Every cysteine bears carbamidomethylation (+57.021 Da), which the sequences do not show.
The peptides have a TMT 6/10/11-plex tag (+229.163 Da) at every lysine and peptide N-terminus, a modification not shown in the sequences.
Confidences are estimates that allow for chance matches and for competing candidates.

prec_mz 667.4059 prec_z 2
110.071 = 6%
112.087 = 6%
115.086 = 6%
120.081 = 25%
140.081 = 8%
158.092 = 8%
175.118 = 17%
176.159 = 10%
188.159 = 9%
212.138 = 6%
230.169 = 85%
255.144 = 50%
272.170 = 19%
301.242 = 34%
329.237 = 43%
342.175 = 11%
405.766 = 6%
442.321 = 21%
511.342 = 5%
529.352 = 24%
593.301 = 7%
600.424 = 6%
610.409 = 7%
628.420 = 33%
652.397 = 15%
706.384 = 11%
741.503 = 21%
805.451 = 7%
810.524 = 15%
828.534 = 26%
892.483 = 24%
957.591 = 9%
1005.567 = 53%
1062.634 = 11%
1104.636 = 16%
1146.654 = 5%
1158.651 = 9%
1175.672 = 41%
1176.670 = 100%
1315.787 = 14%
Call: VLSVISFSPR - firm, 99%
Mods: only the fixed ones; Molecular formula: C59[13C]4H105N14[15N]O16; Theoretical neutral mass: 1332.7968 Da; Cleavages seen: 8 of 9; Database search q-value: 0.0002; Protein's organism: Nematostella vectensis; Order taken from the database: F7-S8
Marked peaks: 175.118 -> y1+ | 272.170 -> y2+ | 593.301 -> y5+ | 706.384 -> y6+ | 805.451 -> y7+ | 892.483 -> y8+ | 1005.567 -> y9+ | 329.237 -> b1+ | 442.321 -> b2+ | 529.352 -> b3+ | 628.420 -> b4+ | 741.503 -> b5+ | 828.534 -> b6+ | 1062.634 -> b8+ | 158.092 -> y1-NH3+ | 255.144 -> y2-NH3+ | 342.175 -> y3-NH3+ | 511.342 -> b3-H2O+ | 610.409 -> b4-H2O+ | 810.524 -> b6-H2O+ | 957.591 -> b7-H2O+ | 301.242 -> a1+ | 600.424 -> a4+ | 112.087 -> immonium R-NH3 | 120.081 -> immonium F | 230.169 -> tag ion

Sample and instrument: The sample comes from Nematostella vectensis. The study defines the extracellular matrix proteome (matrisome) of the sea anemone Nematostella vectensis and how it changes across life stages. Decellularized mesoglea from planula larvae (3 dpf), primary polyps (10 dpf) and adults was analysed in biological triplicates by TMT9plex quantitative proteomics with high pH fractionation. Conditions of this sample: material: decellularized mesoglea (extracellular matrix). Proteins were proteolysed with trypsin. Spectra from Q Exactive.